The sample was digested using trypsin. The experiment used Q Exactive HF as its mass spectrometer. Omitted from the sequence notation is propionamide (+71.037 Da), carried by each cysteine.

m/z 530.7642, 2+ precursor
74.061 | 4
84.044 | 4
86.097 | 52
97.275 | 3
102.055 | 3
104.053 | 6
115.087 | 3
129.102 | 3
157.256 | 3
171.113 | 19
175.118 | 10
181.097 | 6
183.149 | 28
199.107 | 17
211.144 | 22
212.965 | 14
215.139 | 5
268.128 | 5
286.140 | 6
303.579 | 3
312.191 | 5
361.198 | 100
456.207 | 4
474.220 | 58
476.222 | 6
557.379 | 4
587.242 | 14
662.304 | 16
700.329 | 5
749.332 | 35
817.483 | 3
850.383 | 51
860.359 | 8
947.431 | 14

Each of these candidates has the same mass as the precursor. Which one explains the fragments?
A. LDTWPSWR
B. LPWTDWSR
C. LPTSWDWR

(C)

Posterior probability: 0.99
Interpreted peaks:
imm. T 74.061
imm. L/I 86.097
int PT-CO 171.113
y1 175.118
int PT-H2O 181.097
a2 183.149
int PT 199.107
b2 211.144
int PTS-H2O 268.128
int PTS 286.140
b3 312.191
y2 361.198
y7++ 474.220
y3 476.222
int PTSWD 587.242
y4 662.304
b6 700.329
y5 749.332
y6 850.383
y7 947.431